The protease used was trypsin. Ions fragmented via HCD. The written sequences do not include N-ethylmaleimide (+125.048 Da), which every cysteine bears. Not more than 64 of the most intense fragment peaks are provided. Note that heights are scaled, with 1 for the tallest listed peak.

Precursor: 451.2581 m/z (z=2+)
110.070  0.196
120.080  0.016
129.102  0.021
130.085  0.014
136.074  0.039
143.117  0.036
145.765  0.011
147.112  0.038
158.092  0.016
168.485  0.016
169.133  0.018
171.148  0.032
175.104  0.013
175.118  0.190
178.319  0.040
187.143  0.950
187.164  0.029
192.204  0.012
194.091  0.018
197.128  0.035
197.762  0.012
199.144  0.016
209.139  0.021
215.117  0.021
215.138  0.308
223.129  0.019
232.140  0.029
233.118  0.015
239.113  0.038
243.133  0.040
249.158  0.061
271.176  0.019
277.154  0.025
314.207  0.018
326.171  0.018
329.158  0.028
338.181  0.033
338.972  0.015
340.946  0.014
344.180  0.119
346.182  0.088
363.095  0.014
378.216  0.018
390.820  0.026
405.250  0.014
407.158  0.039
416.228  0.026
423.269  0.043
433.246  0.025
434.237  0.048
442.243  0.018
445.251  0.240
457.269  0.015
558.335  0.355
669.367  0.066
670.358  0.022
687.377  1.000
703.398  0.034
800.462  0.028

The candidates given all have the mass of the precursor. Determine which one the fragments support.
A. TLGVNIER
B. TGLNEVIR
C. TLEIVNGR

Result: C, TLEIVNGR.

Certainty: 99%
Peaks accounted for:
- 158.092: y1-NH3
- 175.118: y1
- 187.143: a2
- 197.128: b2-H2O
- 215.138: b2
- 223.129: y4++
- 232.140: y2
- 243.133: internal-LE
- 326.171: b3-H2O
- 329.158: y3-NH3
- 344.180: b3
- 346.182: y3
- 445.251: y4
- 457.269: b4
- 558.335: y5
- 669.367: y6-H2O
- 687.377: y6
- 800.462: y7